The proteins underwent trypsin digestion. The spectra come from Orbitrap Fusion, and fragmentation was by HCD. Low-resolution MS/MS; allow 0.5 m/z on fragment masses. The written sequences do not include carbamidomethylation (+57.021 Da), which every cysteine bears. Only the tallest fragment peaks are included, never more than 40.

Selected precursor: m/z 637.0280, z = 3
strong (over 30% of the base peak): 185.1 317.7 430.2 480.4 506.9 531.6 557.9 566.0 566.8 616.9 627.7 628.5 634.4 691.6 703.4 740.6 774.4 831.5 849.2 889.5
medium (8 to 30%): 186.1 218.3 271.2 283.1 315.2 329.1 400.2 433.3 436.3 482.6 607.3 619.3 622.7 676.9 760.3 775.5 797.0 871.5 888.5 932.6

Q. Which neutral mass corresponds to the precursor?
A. By the relation M = (m/z − 1.00728) × 3, M is 1908.062 Da.

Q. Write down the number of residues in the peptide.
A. It contains 17 residues.

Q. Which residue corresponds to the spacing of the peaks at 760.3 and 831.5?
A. Observed difference: 71.2. Matching residue: alanine (A). Residue mass: 71.0.

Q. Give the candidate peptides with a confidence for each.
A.
* LVHRLDKDTAGCLIVAK - near certain

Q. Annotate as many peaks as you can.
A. {"185.1": "a(2)", "218.3": "y(2)", "430.2": "y(4)", "619.3": "b(5)", "703.4": "y(6)", "740.6": "b(13)(2+)", "760.3": "y(7)", "797.0": "b(14)(2+)", "831.5": "y(8)", "849.2": "y(15)(2+)", "932.6": "y(9)"}

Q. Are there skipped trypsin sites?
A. Missed sites: 2, after R4 and K7.

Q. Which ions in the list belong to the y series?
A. y2, y4, y6, y7, y8, y9 and y15.